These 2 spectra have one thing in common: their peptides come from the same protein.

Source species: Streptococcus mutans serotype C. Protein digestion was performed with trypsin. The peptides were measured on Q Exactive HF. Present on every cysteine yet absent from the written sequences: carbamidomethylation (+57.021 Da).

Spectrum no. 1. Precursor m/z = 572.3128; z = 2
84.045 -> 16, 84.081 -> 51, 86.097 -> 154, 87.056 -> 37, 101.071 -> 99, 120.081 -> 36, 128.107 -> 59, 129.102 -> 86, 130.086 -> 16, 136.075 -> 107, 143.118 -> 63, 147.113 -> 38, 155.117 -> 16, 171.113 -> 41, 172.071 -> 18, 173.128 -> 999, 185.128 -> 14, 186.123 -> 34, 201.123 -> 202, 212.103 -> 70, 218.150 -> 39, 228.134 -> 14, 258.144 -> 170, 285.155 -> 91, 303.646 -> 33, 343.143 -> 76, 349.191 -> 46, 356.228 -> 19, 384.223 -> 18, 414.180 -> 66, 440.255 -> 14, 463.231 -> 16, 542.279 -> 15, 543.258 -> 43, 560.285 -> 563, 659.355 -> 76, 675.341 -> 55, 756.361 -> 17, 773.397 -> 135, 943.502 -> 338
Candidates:
1. TVGLNVPNMAK [near certain]
Matched peaks:
84.045 -> 16 unassigned, 84.081 -> 51 immonium K-NH3, 86.097 -> 154 immonium L/I, 87.056 -> 37 immonium N, 101.071 -> 99 unassigned, 120.081 -> 36 unassigned, 128.107 -> 59 unassigned, 129.102 -> 86 y(1)-H2O, 130.086 -> 16 y(1)-NH3, 136.075 -> 107 unassigned, 143.118 -> 63 internal GL-CO, 147.113 -> 38 y(1), 155.117 -> 16 unassigned, 171.113 -> 41 internal GL, 172.071 -> 18 unassigned, 173.128 -> 999 a(2), 185.128 -> 14 unassigned, 186.123 -> 34 unassigned, 201.123 -> 202 b(2), 212.103 -> 70 internal PN, 218.150 -> 39 y(2), 228.134 -> 14 internal LN, 258.144 -> 170 b(3), 285.155 -> 91 internal GLN, 303.646 -> 33 unassigned, 343.143 -> 76 internal PNM, 349.191 -> 46 y(3), 356.228 -> 19 unassigned, 384.223 -> 18 internal VGLN, 414.180 -> 66 internal PNMA, 440.255 -> 14 unassigned, 463.231 -> 16 y(4), 542.279 -> 15 unassigned, 543.258 -> 43 y(5)-NH3, 560.285 -> 563 y(5), 659.355 -> 76 y(6), 675.341 -> 55 unassigned, 756.361 -> 17 unassigned, 773.397 -> 135 y(7), 943.502 -> 338 y(9)

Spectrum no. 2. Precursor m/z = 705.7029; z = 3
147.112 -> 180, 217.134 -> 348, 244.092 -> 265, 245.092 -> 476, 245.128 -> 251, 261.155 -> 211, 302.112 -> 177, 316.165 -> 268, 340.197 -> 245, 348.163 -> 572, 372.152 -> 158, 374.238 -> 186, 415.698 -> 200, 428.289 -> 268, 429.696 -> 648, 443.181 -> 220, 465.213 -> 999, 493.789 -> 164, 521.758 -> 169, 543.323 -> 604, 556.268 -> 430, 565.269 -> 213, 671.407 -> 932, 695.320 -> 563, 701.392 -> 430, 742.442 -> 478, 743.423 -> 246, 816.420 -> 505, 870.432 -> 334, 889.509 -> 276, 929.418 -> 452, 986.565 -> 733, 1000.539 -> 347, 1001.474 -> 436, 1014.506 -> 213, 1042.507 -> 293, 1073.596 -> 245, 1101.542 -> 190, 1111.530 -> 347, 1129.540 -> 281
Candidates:
1. TANRHDYALSPFAPTVLNK [near certain]
Matched peaks:
147.112 -> 180 y(1), 217.134 -> 348 internal PF-CO, 244.092 -> 265 unassigned, 245.092 -> 476 unassigned, 245.128 -> 251 internal PF, 261.155 -> 211 y(2), 302.112 -> 177 unassigned, 316.165 -> 268 internal PFA, 340.197 -> 245 unassigned, 348.163 -> 572 b(6)++, 372.152 -> 158 unassigned, 374.238 -> 186 y(3), 415.698 -> 200 unassigned, 428.289 -> 268 unassigned, 429.696 -> 648 b(7)++, 443.181 -> 220 unassigned, 465.213 -> 999 b(8)++, 493.789 -> 164 y(9)++, 521.758 -> 169 b(9)++, 543.323 -> 604 unassigned, 556.268 -> 430 b(10)-H2O++, 565.269 -> 213 b(10)++, 671.407 -> 932 y(6), 695.320 -> 563 b(6), 701.392 -> 430 unassigned, 742.442 -> 478 y(7), 743.423 -> 246 unassigned, 816.420 -> 505 unassigned, 870.432 -> 334 unassigned, 889.509 -> 276 y(8), 929.418 -> 452 b(8), 986.565 -> 733 y(9), 1000.539 -> 347 unassigned, 1001.474 -> 436 unassigned, 1014.506 -> 213 a(9), 1042.507 -> 293 b(9), 1073.596 -> 245 y(10), 1101.542 -> 190 a(10), 1111.530 -> 347 b(10)-H2O, 1129.540 -> 281 b(10)

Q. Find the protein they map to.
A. Phosphopentomutase (deoB, Q8DTU0).

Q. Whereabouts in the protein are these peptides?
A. TVGLNVPNMAK (45-55), TANRHDYALSPFAPTVLNK (218-236).

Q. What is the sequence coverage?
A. 30 out of 403 residues (7%).